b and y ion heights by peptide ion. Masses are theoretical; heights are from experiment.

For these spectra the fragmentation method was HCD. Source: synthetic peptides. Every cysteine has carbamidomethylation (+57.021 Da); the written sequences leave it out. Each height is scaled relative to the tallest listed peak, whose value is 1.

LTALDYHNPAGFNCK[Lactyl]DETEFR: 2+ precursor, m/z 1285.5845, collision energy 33
175.119;0.52 <y1>
322.187;0.57 <y2>
514.287;0.28 <b5>
552.278;0.39 <y4>
677.350;0.20 <b6>
681.320;0.89 <y5>
796.347;0.29 <y6>
814.409;0.82 <b7>
928.452;1.00 <b8>
1096.542;0.21 <b10>

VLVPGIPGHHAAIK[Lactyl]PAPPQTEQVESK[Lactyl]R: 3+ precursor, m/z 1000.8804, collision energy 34
175.119;0.25 <y1>
213.160;0.71 <b2>
312.228;0.06 <b3>
462.267;0.09 <y3>
591.310;0.06 <y4>
637.323;0.07 <y10 2+>
685.849;1.00 <y11 2+>
818.437;0.06 <y6>
947.479;0.10 <y7>
1048.527;0.09 <y8>
1211.627;0.14 <y21 2+>
1273.638;0.34 <y10>
1345.206;0.20 <y24 2+>
1370.691;0.57 <y11>
1441.728;0.06 <y12>
1462.853;0.08 <b14>
1538.781;0.40 <y13>
1738.897;0.06 <y14>
1851.981;0.05 <y15>

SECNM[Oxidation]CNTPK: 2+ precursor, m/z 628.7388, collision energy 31
147.113;0.21 <y1>
217.082;0.62 <b2>
244.166;1.00 <y2>
345.213;0.22 <y3>
383.665;0.01 <y6 2+>
440.686;0.01 <y7 2+>
459.256;0.13 <y4>
912.264;0.01 <b7>
1169.438;0.01 <y9>

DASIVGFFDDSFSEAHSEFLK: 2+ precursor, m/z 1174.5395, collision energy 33
147.113;0.30 <y1>
187.071;0.44 <b2>
260.197;0.09 <y2>
274.103;1.00 <b3>
387.187;0.30 <b4>
407.265;0.08 <y3>
536.308;0.09 <y4>
623.340;0.31 <y5>
760.399;0.39 <y6>
829.870;0.08 <y14 2+>
831.436;0.14 <y7>
1047.510;0.25 <y9>
1101.487;0.21 <b20 2+>
1194.579;0.14 <y10>
1281.611;0.19 <y11>
1396.638;0.15 <y12>
1511.665;0.30 <y13>
1658.733;0.27 <y14>
1862.823;0.22 <y16>

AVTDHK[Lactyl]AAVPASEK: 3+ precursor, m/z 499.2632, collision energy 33
147.113;1.00 <y1>
171.113;0.08 <b2>
272.160;0.34 <b3>
387.187;0.10 <b4>
398.203;0.15 <b7 2+>
434.225;0.40 <y4>
483.256;0.01 <b9 2+>
524.246;0.20 <b5>
531.783;0.08 <b10 2+>
663.338;0.11 <y12 2+>
724.362;0.06 <b6>
795.400;0.07 <b7>
965.505;0.14 <b9>
1062.558;0.03 <b10>
1224.622;0.02 <y11>

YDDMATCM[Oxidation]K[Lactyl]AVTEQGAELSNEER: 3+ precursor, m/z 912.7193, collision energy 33
175.119;0.19 <y1>
279.098;0.09 <b2>
304.162;0.17 <y2>
394.124;0.42 <b3>
433.204;0.07 <y3>
525.165;0.04 <b4>
547.247;0.14 <y4>
596.202;0.09 <b5>
634.279;0.67 <y5>
697.250;0.04 <b6>
747.363;0.54 <y6>
876.406;0.48 <y7>
947.443;0.31 <y8>
1004.464;1.00 <y9>
1132.523;0.37 <y10>
1261.566;0.22 <y11>
1362.613;0.47 <y12>
1461.682;0.10 <y13>
1532.719;0.03 <y14>

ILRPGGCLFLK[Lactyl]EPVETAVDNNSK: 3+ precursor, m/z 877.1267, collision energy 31
147.113;0.38 <y1>
227.175;0.05 <b2>
234.145;0.06 <y2>
348.188;0.13 <y3>
374.185;0.02 <y7 2+>
377.705;0.09 <b7 2+>
383.277;0.13 <b3>
462.231;0.37 <y4>
480.329;0.03 <b4>
577.258;0.84 <y5>
587.291;0.17 <y11 2+>
676.326;0.21 <y6>
747.363;0.18 <y7>
754.403;0.02 <b7>
777.429;0.01 <b13 2+>
826.963;0.04 <b14 2+>
848.411;0.27 <y8>
867.487;0.01 <b8>
891.485;0.12 <b15 2+>
977.453;0.32 <y9>
1014.555;0.01 <b9>
1027.061;0.07 <b18 2+>
1076.522;0.11 <y10>
1173.575;1.00 <y11>
1202.102;1.00 <y21 2+>
1302.617;0.14 <y12>
1327.755;0.01 <b11>
1502.733;0.09 <y13>

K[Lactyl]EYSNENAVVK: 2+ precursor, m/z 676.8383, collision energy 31
147.113;0.62 <y1>
246.181;0.29 <y2>
330.166;1.00 <b2>
345.250;0.12 <y3>
416.287;0.07 <y4>
469.199;0.04 <b7 2+>
493.229;0.27 <b3>
504.717;0.08 <b8 2+>
530.330;0.20 <y5>
576.780;0.02 <y10 2+>
580.261;0.03 <b4>
694.304;0.03 <b5>
773.415;0.14 <y7>
823.347;0.06 <b6>
860.447;0.41 <y8>
937.390;0.01 <b7>
1008.427;0.03 <b8>
1023.511;0.84 <y9>
1107.495;0.04 <b9>
1152.553;0.22 <y10>
1206.564;0.01 <b10>

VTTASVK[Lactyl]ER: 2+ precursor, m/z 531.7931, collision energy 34
175.119;0.12 <y1>
201.123;0.20 <b2>
302.171;0.02 <b3>
302.177;0.02 <y4 2+>
304.162;0.06 <y2>
345.693;0.02 <y5 2+>
373.208;0.01 <b4>
381.211;0.01 <y6 2+>
431.735;0.01 <y7 2+>
460.240;0.01 <b5>
504.278;0.25 <y3>
603.346;0.18 <y4>
690.378;0.76 <y5>
761.415;0.51 <y6>
862.463;1.00 <y7>
963.511;0.26 <y8>